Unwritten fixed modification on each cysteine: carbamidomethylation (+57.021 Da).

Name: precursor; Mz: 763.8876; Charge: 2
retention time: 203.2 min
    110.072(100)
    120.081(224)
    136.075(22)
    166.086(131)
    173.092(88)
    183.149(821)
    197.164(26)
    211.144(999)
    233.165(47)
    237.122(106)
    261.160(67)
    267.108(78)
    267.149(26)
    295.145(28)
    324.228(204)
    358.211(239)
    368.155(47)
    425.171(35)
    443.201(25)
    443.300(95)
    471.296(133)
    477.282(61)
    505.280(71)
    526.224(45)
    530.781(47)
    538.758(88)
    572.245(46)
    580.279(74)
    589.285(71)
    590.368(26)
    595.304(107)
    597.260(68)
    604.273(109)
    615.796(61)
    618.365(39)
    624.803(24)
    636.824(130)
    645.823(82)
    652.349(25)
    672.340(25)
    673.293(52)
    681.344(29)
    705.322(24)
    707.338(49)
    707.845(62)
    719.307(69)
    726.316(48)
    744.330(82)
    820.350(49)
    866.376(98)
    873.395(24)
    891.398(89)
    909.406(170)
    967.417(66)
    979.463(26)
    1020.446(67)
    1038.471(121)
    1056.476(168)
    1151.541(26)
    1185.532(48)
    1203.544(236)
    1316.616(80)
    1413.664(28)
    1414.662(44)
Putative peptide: LPIFFFGTHETAF
Match probability: 99%
Modified residues: none | Formula: C77H103N15O18 | Monoisotopic mass: 1525.7606 Da | Precursor mass error: +0.1 ppm | Explained intensity: 82% | Neutral mass: 1525.761 Da | Stretches of unproven order: F6-G7
Assigned peaks:
mz,ion
166.086,y1
237.122,y2
604.273,y5
705.322,y6
909.406,y8
1056.476,y9
1203.544,y10
1316.616,y11
1413.664,y12
707.338,y12^2
211.144,b2
324.228,b3
471.296,b4
618.365,b5
530.781,b9^2
595.304,b10^2
645.823,b11^2
681.344,b12^2
744.330,y7-H2O
891.398,y8-H2O
1038.471,y9-H2O
1185.532,y10-H2O
636.824,b11-H2O^2
672.340,b12-H2O^2
183.149,a2
443.300,a4
590.368,a5
173.092,int(TA)
233.165,int(IF-CO)
261.160,int(IF)
267.108,int(HE)
267.149,int(FF-CO)
295.145,int(FF)
358.211,int(PIF)
368.155,int(THE)
443.201,int(FGTH)
505.280,int(PIFF)
652.349,int(PIFFF)
110.072,immonium H
120.081,immonium F
707.845,y12^2+i
1414.662,y12+i

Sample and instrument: The biological material was derived from Homo sapiens. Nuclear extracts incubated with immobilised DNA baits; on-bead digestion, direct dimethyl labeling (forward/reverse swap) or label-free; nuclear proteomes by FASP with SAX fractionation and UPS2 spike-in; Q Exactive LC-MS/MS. The sample: strain: K562; treatment: none (nuclear proteome); extract: nuclear extract, FASP digest; method: label-free, SAX fractionation; fraction: SAX pH 3. Peptide fragmentation: HCD.